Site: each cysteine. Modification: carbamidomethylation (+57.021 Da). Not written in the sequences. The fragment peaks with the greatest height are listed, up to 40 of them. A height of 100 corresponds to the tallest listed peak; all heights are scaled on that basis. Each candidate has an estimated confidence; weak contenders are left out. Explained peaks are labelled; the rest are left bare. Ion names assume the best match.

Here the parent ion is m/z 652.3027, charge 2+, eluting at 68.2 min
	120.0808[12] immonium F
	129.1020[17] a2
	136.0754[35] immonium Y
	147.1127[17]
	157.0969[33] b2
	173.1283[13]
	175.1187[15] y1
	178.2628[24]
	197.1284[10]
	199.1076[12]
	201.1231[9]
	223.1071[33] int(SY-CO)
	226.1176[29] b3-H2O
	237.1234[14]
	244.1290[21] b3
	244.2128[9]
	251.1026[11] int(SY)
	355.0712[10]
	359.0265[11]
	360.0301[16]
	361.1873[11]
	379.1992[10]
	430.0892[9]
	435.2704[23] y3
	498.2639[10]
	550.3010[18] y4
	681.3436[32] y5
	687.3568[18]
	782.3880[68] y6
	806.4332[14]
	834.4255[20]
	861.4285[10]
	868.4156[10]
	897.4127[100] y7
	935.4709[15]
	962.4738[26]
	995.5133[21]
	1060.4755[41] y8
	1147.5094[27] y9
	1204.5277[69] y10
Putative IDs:
  VGSYDTMDLFR - confident
Modifications: none
Chemical formula: C57H86N14O19S
Calculated monoisotopic mass: 1302.5914 Da
Error: -0.5 ppm
Backbone bonds with an ion: 9 of 10
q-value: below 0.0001
Protein: Superkiller complex protein 3 (Skic3, F8VPK0)
Neutral mass: 1302.591 Da
Stretches of unproven order: L9-F10

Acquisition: The sample was taken from Mus musculus. Experimental condition: material: liver; time: adult; extract: 80S ribosome (monosome) proteins. Proteins were cut into peptides with trypsin. Fragmentation by HCD; spectra measured on Orbitrap Fusion Lumos.